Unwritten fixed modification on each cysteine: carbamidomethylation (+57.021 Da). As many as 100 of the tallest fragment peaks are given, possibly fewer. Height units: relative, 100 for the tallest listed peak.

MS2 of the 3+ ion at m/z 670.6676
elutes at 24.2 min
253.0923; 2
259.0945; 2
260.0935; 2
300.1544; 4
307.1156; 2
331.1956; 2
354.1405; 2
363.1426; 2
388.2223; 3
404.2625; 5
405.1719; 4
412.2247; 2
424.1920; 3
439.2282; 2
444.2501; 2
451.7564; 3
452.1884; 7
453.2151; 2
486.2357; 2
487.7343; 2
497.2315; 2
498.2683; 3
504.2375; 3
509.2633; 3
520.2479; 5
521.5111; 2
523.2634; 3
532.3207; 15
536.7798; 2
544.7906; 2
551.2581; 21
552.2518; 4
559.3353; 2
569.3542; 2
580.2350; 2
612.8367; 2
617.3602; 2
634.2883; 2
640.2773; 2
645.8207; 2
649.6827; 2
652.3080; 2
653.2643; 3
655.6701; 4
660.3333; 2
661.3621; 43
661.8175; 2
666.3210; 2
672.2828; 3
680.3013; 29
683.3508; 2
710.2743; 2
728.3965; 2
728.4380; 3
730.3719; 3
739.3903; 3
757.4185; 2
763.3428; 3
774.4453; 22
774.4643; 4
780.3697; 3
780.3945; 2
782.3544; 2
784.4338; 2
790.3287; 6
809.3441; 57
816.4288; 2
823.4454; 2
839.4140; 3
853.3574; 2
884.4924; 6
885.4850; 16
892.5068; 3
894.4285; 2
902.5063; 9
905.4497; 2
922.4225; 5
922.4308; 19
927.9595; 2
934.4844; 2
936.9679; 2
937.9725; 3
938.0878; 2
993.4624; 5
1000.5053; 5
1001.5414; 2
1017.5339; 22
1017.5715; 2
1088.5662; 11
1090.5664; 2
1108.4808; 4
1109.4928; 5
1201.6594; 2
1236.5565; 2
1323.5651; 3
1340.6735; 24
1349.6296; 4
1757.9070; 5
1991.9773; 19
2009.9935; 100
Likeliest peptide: HS(+27.99)QAVEELADQLEQTKR (confidence 85%) or something unlisted (confidence 15%)
Molecular formula: C83H136N26O32; Theoretical neutral mass: 2008.9814 Da; Mass error: -0.2 ppm; Bonds covered: 13 of 16; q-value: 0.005; From protein: Myosin-9 (Myh9, Q8VDD5); Measured neutral mass: 2008.981 Da; Order taken from the database: Q3-A4, T15-R17
Labelled peaks: 2009.9935 prec, 809.3441 b_7, 661.3621 y_5, 680.3013 b_6, 774.4453 y_6, 1017.5339 y_8, 551.2581 b_5, 885.4850 y_7-NH3, 532.3207 y_4, 1088.5662 y_9, 902.5063 y_7, 452.1884 b_4, 884.4924 y_7-H2O, 1757.9070 y_15, 922.4225 b_8, 404.2625 y_3, 993.4624 b_9, 1000.5053 y_8-NH3, 1109.4928 b_10 isotope, 1349.6296 b_12, 1108.4808 b_10, 300.1544 internal-AVE, 405.1719 b_7^2+, 523.2634 a_5, 451.7564 y_7^2+, 730.3719 y_12^2+, 424.1920 a_4, 509.2633 y_8^2+, 363.1426 b_3-H2O, 927.9595 y_16-H2O^2+, 666.3210 b_12-H2O^2+, 652.3080 a_6, 1201.6594 y_10, 544.7906 y_9^2+, 1236.5565 b_11, 253.0923 b_2, 757.4185 y_6-NH3, 936.9679 y_16^2+, 894.4285 a_8, 259.0945 internal-EE, 497.2315 b_9^2+

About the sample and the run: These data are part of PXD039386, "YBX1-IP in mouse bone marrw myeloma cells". Sample: Mus musculus. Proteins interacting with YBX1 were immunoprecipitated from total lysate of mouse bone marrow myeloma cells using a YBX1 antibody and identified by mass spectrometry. The sample: material: bone marrow myeloma cells; treatment: immunoprecipitation with anti-YBX1 antibody; extract: YBX1 immunoprecipitate, in-gel trypsin digest. Digestion enzyme: trypsin. Instrument: Q Exactive HF (fragmentation by CID).